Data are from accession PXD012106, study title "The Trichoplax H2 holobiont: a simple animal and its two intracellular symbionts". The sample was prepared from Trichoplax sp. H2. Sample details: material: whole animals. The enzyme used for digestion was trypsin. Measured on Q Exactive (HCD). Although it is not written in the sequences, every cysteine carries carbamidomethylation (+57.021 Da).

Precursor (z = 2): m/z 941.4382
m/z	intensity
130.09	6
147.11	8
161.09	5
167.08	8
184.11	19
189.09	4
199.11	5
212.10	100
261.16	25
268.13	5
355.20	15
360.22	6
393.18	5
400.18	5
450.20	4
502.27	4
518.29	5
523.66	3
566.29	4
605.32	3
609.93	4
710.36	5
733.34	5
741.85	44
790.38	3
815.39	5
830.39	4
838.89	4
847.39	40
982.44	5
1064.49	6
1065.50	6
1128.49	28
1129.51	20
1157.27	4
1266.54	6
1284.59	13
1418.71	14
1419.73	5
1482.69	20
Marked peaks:
130.09 → y(1)-NH3
147.11 → y(1)
161.09 → a(2)
184.11 → int(PN-CO)
189.09 → b(2)
199.11 → int(PT)
212.10 → int(PN)
261.16 → y(2)
268.13 → b(3)-H2O
355.20 → int(PTGV)
360.22 → y(3)
400.18 → b(4)
502.27 → int(PTGVF)
518.29 → y(5)
566.29 → int(PNPTGV)
605.32 → y(6)
733.34 → y(14)-NH3²⁺
741.85 → y(14)²⁺
815.39 → y(16)-CH4SO²⁺
847.39 → y(16)²⁺
1128.49 → y(10)
1284.59 → y(12)
1482.69 → y(14)
Suggested sequence: TSPNPTGVFDM(ox)NSGTVNK
Match confidence: 99%
Alternative assignments: none found
Elemental formula: C78H124N22O30S
Calculated mass: 1880.8574 Da
Matched intensity: 78%
Cleavages seen: 9 of 17
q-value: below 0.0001
Source protein: AP complex subunit beta (TRIADDRAFT_57237, B3RYW3)
Location: 187-204
Order not shown by the fragments: T1-S2, P3-N4, P5-T6, G7-V8, F9-N12, G14-T15